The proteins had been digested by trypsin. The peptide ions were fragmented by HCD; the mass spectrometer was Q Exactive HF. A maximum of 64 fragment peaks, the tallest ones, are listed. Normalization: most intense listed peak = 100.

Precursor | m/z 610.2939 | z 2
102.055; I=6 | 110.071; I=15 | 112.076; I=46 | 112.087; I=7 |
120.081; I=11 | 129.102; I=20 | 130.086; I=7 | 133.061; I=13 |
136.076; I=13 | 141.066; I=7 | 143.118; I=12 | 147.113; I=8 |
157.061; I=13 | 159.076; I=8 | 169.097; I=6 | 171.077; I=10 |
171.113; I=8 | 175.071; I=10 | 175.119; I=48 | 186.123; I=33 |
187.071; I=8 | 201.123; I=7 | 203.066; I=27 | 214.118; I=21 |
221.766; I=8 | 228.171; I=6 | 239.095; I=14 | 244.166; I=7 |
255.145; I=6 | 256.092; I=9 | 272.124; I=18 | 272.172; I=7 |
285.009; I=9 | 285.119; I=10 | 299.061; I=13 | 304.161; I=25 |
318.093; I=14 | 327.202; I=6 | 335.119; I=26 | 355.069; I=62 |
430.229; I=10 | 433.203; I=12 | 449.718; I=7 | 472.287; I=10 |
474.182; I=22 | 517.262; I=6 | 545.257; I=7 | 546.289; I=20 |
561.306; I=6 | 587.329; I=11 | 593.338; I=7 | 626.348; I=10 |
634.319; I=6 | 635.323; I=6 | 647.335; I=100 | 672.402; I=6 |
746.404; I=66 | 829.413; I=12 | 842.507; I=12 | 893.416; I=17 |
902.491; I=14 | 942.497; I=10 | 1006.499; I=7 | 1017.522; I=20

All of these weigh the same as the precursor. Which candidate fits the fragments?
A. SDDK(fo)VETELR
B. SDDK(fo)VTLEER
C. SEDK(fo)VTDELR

B fits best. Matched fragment ions of the b and y series: 8 for A, 11 for B and 1 for C.

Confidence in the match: 0.90
Fragment matches: 102.055 [imm(E)], 112.087 [imm(R-NH3)], 175.071 [a2], 175.119 [y1], 203.066 [b2], 304.161 [y2], 318.093 [b3], 433.203 [y3], 474.182 [b4], 546.289 [y4], 647.335 [y5], 746.404 [y6], 902.491 [y7], 1017.522 [y8]